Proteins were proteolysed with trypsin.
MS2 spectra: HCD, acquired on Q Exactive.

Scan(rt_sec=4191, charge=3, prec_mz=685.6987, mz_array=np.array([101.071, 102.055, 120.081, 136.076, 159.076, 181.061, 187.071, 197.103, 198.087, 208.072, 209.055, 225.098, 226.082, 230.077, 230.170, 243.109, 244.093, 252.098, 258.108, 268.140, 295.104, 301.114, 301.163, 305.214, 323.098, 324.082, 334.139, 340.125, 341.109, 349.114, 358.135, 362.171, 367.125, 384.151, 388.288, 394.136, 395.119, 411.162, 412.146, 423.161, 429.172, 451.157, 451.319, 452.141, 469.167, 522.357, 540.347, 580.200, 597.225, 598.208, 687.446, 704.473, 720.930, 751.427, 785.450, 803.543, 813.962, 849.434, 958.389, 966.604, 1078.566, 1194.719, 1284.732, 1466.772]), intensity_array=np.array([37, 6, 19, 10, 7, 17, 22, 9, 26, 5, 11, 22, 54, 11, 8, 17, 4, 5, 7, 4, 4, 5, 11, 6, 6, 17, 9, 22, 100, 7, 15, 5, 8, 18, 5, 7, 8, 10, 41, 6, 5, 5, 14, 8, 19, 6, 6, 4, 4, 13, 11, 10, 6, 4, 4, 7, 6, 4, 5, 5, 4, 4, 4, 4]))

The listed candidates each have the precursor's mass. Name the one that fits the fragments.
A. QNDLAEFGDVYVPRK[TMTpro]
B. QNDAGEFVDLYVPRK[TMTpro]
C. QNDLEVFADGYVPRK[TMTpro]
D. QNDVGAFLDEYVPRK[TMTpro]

Answer: B

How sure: 99%
What each peak is:
- 101.071: a1+
- 102.055: immonium E
- 120.081: immonium F
- 136.076: immonium Y
- 159.076: int DA-CO
- 187.071: int DA
- 225.098: b2-H2O+
- 226.082: b2-NH3+
- 230.077: int ND
- 243.109: b2+
- 244.093: int DAG
- 258.108: int AGE
- 301.114: int NDA
- 305.214: tag ion
- 334.139: int GEF
- 340.125: b3-H2O+
- 341.109: b3-NH3+
- 358.135: b3+
- 362.171: int FVD
- 411.162: b4-H2O+
- 412.146: b4-NH3+
- 429.172: b4+
- 451.319: y1+
- 469.167: b5-NH3+
- 540.347: y6++
- 597.225: b6-H2O+
- 598.208: b6-NH3+
- 687.446: y3-NH3+
- 704.473: y3+
- 720.930: y9++
- 785.450: y10++
- 803.543: y4+
- 813.962: y11++
- 958.389: b9-H2O+
- 966.604: y5+
- 1194.719: y7+